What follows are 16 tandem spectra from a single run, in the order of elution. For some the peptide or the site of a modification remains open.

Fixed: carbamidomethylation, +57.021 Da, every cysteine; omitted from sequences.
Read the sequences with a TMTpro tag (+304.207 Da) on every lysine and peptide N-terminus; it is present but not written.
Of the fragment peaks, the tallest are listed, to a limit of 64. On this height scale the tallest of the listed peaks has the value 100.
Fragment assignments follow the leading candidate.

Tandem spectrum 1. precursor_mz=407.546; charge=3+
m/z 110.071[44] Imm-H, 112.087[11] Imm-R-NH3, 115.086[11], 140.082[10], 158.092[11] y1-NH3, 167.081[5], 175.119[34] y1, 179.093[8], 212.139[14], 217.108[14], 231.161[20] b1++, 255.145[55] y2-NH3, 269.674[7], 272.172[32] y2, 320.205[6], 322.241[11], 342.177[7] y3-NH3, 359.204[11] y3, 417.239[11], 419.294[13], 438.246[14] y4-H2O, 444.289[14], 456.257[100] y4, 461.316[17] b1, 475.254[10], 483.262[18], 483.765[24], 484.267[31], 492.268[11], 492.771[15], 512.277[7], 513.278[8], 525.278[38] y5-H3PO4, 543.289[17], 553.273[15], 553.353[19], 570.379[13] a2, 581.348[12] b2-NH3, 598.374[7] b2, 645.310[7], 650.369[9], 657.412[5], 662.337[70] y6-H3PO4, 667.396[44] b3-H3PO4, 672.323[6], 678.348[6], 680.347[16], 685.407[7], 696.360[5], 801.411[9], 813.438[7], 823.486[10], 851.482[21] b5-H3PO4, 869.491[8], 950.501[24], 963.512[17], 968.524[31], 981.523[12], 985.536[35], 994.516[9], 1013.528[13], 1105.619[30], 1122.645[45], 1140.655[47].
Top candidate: RHS[Phospho]PSPR (confidence 98%)

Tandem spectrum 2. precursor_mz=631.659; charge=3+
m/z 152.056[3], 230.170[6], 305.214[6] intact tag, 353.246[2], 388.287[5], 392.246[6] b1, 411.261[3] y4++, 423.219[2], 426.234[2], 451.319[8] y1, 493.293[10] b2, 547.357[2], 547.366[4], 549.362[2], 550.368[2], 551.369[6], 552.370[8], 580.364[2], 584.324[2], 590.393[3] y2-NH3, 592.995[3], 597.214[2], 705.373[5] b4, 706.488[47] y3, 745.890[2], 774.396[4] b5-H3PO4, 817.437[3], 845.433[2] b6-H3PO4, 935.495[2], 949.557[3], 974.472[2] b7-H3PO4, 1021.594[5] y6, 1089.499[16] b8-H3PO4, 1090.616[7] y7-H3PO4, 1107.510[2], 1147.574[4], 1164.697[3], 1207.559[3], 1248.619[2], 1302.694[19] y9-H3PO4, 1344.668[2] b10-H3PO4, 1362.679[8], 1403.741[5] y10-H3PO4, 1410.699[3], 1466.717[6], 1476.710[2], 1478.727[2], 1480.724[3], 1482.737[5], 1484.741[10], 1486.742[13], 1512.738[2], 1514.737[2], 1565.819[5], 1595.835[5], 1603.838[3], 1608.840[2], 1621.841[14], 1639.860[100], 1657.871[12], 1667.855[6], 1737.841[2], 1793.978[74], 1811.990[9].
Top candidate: STPDS[Phospho]AEDVRK (confidence 99%)

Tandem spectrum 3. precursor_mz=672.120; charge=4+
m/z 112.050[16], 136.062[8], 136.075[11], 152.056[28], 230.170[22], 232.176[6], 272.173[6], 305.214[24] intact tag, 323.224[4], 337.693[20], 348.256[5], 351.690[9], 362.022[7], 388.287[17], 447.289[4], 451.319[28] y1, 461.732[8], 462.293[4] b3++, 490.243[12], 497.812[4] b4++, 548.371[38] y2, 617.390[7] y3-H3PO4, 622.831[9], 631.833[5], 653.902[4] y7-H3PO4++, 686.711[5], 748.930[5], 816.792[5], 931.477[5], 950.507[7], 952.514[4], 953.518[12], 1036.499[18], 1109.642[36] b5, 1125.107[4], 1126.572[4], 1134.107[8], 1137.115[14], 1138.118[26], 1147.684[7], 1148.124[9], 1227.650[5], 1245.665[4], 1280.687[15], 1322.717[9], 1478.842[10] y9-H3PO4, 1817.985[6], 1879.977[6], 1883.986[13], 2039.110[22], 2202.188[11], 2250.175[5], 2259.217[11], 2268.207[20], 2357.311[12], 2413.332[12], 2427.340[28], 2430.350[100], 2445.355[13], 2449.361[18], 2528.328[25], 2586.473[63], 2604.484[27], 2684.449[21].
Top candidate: GKEAN[Deamidated]GDAGEKS[Phospho]PK (confidence 90%)

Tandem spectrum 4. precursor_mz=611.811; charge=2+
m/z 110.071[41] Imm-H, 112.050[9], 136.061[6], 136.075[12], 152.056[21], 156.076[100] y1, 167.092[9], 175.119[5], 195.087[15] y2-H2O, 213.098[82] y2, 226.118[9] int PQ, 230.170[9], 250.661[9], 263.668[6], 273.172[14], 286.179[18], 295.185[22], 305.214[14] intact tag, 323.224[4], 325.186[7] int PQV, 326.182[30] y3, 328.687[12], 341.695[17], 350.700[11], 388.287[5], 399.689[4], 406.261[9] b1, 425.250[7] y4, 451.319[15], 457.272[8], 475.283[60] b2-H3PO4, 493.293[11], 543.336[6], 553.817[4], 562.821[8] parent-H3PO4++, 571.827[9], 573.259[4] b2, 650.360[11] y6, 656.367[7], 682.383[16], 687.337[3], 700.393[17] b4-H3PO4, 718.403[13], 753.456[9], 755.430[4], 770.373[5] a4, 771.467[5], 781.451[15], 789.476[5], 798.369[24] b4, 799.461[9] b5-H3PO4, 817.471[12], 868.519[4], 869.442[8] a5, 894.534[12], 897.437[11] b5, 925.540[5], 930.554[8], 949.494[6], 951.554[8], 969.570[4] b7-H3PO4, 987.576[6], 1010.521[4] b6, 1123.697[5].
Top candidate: TS[Phospho]PQVLGH (confidence 99%)

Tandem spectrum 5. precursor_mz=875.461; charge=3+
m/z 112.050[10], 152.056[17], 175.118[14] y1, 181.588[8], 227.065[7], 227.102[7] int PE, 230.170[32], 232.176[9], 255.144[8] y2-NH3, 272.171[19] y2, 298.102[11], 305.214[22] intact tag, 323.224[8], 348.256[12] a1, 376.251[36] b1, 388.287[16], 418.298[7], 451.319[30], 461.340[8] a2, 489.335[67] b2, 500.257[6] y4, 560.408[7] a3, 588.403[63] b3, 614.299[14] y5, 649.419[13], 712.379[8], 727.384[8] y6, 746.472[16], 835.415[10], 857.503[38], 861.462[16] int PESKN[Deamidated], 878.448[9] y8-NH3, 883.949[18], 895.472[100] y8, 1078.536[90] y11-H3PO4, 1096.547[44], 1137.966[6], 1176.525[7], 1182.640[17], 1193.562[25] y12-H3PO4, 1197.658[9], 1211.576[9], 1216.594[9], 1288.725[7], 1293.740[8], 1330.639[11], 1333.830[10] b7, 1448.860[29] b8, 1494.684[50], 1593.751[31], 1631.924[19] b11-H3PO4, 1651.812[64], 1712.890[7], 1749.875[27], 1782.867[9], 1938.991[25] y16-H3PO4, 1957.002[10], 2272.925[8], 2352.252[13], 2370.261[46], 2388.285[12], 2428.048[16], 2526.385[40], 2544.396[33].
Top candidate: AIVPESKN[Deamidated]GGS[Phospho]PALNNNPR (confidence 90%)

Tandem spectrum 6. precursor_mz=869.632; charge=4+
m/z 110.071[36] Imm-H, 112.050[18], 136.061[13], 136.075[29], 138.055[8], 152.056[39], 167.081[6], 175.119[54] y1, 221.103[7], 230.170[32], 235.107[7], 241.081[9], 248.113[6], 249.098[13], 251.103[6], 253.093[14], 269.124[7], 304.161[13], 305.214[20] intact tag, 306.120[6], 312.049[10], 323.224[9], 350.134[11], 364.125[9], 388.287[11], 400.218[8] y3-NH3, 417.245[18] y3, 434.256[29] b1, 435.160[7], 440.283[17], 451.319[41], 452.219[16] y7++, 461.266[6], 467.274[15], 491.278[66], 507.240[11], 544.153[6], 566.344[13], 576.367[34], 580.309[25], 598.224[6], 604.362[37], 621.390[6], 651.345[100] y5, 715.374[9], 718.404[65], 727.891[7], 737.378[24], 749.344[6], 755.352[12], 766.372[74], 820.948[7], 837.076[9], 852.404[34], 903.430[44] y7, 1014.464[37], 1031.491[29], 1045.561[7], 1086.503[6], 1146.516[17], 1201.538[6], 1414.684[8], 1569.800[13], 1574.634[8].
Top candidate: EDT[Phospho]CHRTCFSLHLDGN[Deamidated]MLDHFSELR (confidence 30%); EDT[Phospho]CHRTCFSLHLDGNMLHDFSELR picked at isotope +1 (confidence 5%); EDT[Phospho]CHRTCFSLHLDGNMLDHFSELR picked at isotope +1 (confidence 5%)

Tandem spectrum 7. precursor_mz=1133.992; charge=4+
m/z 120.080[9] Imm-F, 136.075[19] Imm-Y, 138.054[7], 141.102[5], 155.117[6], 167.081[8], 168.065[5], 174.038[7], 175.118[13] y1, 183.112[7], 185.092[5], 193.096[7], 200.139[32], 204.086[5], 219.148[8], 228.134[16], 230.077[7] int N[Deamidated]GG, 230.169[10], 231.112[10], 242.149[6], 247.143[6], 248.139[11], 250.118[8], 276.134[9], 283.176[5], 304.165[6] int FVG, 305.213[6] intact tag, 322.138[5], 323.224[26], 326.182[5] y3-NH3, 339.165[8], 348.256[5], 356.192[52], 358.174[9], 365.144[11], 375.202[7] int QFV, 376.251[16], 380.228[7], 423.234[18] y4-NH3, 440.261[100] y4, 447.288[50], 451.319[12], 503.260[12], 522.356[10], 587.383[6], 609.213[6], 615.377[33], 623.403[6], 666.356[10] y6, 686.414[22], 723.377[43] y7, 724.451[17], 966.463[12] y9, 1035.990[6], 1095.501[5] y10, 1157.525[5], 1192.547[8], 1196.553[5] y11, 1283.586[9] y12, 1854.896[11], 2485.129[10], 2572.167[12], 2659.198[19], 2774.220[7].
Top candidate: NLQFVGVN[Deamidated]GGY[Phospho]ESPSEDSSTAENSEHESTENEGPEPPAR (confidence 35%); N[Deamidated]LQFVGVNGGY[Phospho]ESPSEDSSTAENSEHESTENEGPEPPAR (confidence 5%)

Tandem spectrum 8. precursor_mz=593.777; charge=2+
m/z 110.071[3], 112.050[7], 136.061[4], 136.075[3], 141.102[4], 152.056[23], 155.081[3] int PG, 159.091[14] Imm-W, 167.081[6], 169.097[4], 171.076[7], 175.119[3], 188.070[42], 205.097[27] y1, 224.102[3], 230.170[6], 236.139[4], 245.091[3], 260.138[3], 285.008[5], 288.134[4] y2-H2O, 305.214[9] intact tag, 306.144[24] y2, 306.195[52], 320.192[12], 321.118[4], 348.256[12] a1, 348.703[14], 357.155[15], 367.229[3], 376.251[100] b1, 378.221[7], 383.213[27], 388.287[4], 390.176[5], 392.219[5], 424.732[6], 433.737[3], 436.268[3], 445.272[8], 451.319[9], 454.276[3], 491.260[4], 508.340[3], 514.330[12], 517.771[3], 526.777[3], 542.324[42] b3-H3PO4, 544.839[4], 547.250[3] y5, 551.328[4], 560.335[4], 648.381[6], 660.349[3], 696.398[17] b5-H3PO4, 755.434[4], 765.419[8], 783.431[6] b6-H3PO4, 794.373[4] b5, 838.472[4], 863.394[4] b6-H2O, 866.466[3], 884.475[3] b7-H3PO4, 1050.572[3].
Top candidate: APS[Phospho]PGSTW (confidence 99%)

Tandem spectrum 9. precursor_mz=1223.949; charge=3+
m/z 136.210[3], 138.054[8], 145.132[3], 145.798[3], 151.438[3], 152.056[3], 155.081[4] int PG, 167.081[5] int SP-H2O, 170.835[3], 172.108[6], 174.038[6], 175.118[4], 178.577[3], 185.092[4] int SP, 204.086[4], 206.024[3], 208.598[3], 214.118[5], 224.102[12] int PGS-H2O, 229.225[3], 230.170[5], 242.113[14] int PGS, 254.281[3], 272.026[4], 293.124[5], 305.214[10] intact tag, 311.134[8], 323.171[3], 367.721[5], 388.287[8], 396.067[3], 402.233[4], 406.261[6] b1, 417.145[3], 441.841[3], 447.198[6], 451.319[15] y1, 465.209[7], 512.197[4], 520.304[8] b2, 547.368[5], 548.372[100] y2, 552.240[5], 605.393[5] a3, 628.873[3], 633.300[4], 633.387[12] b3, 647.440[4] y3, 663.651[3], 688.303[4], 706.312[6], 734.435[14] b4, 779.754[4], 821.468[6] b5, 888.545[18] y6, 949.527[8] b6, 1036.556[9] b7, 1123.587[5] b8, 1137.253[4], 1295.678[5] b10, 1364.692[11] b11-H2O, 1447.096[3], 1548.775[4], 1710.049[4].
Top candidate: TNLTSQSSATSLPGSPGSPGSPGSPGS[Phospho]PGSVPK picked at isotope +1 (confidence 25%); TNLTSQSSATSLPGSPGSPGSPGS[Phospho]PGSPGSVPK picked at isotope +1 (confidence 15%); TNLTSQSSATSLPGSPGSPGS[Phospho]PGSPGSPGSVPK picked at isotope +1 (confidence 15%); TNLTSQSSATSLPGSPGS[Phospho]PGSPGSPGSPGSVPK picked at isotope +1 (confidence 15%)
These differ only in where the modification sits.

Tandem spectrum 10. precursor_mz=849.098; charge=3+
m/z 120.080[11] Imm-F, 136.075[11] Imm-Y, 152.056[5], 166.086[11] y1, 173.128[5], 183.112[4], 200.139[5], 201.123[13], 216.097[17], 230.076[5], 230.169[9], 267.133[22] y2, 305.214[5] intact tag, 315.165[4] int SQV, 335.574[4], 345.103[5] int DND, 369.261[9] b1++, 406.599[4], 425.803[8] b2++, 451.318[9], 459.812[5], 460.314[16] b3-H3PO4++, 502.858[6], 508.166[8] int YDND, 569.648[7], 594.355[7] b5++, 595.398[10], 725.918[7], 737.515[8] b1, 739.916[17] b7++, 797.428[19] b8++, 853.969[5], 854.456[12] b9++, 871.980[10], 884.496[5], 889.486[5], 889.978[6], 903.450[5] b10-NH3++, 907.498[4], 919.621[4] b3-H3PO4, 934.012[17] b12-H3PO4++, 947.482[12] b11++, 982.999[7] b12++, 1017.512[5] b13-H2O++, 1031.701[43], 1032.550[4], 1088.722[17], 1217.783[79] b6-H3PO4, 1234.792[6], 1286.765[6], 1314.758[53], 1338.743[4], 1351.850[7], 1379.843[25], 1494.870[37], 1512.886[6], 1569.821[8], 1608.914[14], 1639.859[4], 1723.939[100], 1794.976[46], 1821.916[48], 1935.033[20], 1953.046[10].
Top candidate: KLS[Phospho]IGQYDNDAASQVTF (confidence 99%)

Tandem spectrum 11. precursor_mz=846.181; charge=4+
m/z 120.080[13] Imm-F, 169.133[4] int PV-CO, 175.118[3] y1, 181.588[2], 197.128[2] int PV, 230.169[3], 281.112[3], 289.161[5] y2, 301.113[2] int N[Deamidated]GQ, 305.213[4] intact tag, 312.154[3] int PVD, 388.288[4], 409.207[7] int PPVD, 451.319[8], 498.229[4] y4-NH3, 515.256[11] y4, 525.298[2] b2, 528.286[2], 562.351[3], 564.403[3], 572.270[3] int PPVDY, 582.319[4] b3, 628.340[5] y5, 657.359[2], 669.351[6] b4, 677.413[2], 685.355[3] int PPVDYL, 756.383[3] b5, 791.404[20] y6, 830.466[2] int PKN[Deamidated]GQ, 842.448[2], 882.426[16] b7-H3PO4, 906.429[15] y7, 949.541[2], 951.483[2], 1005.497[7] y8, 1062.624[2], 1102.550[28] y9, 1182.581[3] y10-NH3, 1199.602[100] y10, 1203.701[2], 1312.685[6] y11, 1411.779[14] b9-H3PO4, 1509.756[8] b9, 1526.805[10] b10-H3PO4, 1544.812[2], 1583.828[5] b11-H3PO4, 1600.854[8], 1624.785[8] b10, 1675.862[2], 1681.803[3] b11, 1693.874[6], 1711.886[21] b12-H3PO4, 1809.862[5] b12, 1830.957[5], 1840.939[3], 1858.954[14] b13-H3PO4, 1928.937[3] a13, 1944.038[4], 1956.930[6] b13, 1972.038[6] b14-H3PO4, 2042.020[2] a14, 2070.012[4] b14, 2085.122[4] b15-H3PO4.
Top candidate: GYGSSGS[Phospho]PKN[Deamidated]GQFILPPVDYLPENR (confidence 90%)

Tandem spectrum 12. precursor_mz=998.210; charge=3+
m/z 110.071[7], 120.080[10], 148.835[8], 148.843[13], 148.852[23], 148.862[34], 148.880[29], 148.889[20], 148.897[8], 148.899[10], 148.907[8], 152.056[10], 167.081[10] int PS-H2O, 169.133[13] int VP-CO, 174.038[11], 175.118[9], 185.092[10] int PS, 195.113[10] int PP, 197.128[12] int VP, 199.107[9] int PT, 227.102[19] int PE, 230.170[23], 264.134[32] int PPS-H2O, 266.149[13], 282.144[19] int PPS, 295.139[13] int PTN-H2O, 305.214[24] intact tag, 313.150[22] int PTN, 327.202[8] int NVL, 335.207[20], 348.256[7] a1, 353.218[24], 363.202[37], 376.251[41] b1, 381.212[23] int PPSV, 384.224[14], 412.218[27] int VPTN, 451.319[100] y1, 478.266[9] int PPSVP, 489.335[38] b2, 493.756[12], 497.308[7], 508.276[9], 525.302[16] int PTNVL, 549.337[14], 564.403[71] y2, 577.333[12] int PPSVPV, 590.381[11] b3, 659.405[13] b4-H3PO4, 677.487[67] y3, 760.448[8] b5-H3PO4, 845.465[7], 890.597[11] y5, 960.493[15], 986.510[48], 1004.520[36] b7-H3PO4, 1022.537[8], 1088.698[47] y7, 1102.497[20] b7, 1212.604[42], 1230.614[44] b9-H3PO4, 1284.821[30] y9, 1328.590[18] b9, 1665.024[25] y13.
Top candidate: ALTS[Phospho]TEDPEPPSVPVPTNVLIK (confidence 65%); ALTST[Phospho]EDPEPPSVPVPTNVLIK (confidence 30%)
These differ only in where the modification sits.

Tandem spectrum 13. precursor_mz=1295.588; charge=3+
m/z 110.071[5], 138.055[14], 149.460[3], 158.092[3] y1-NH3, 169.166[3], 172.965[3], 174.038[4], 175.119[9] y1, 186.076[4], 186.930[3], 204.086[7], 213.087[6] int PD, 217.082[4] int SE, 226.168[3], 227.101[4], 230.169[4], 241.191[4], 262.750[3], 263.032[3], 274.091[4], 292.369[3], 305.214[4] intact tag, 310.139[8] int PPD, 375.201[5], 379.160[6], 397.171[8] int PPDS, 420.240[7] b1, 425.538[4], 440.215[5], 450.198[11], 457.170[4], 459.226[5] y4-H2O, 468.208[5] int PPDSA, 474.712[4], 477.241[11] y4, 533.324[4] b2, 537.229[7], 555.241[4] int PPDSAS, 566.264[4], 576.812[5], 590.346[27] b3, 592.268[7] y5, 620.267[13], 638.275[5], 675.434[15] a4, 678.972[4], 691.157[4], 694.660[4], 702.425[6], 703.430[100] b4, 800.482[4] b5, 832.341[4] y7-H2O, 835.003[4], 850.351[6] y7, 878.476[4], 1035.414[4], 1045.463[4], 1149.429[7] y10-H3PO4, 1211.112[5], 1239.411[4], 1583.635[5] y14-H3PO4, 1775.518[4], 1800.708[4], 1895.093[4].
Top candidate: DLGLPPDSASTVLSSELESSSFIDS[Phospho]DEEDNTSR picked at isotope +1 (confidence 50%); DLGLPPDS[Phospho]ASTVLSSELESSSFIDSDEEDNTSR picked at isotope +1 (confidence 15%); DLGLPPDSASTVLSSELESSS[Phospho]FIDSDEEDNTSR picked at isotope +1 (confidence 5%); DLGLPPDSASTVLSSELESS[Phospho]SFIDSDEEDNTSR picked at isotope +1 (confidence 5%)
These differ only in where the modification sits.

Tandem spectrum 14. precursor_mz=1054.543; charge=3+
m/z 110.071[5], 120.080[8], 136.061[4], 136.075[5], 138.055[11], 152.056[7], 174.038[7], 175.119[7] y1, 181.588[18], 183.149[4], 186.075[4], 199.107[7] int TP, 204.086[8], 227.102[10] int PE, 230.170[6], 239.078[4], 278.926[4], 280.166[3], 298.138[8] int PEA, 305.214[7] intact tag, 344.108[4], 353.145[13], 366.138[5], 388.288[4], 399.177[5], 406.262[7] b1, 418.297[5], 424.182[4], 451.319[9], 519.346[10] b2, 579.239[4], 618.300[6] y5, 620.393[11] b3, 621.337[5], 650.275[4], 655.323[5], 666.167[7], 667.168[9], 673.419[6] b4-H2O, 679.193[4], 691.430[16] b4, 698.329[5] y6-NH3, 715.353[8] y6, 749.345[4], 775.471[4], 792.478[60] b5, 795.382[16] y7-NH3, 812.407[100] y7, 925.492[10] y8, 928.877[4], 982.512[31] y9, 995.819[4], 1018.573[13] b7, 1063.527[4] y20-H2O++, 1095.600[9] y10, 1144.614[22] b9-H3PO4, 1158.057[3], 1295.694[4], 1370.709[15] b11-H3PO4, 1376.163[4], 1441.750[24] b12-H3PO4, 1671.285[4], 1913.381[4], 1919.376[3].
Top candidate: TITATPEGS[Phospho]PEAVDLSLIGLPPPMSQR (confidence 99%)

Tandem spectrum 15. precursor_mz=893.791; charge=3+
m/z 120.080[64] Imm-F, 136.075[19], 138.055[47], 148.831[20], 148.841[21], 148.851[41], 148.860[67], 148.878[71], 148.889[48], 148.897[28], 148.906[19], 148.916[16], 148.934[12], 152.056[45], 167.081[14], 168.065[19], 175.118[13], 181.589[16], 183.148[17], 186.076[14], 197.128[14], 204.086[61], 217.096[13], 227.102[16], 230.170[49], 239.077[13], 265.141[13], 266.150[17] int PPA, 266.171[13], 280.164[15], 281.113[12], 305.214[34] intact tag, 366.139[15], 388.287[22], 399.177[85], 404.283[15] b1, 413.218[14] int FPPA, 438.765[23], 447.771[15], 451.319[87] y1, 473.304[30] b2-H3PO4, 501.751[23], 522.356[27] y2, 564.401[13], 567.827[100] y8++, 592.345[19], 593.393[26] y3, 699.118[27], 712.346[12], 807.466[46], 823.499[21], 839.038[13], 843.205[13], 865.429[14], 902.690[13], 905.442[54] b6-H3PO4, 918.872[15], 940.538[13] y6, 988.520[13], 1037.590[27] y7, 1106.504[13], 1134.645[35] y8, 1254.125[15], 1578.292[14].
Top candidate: VS[Phospho]PPAS[Phospho]PPISFPPAFEAAK picked at isotope +1 (confidence 90%)

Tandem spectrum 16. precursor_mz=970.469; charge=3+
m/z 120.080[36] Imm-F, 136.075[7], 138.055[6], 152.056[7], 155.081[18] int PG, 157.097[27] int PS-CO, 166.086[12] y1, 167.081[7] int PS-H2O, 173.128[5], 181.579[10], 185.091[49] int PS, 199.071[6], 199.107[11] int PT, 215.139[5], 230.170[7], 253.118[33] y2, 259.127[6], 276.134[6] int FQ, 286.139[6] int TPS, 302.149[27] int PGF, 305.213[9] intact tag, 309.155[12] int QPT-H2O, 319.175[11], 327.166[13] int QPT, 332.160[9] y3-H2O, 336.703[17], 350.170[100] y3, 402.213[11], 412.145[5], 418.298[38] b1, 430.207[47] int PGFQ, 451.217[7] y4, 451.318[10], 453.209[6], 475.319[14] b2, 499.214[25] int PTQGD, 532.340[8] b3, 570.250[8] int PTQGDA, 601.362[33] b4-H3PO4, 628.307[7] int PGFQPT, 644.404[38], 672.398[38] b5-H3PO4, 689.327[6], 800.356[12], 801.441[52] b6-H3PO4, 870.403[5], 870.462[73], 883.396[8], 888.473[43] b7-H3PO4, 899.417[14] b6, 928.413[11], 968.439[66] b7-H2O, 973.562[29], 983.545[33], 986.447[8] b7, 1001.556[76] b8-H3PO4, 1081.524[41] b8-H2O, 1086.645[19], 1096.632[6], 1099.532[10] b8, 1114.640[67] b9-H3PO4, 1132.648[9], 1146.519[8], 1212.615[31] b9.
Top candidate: LGGS[Phospho]AESLIPGFQPTQGDAFTTPSF (confidence 99%)

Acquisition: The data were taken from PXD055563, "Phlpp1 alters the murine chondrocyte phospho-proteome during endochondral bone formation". The biological source of the sample is Mus musculus. Experimental condition: material: chondrocytes; extract: phosphopeptide enriched (Fe-NTA); fraction: 01. The proteins underwent trypsin digestion. The measurements were made on Orbitrap Fusion Lumos.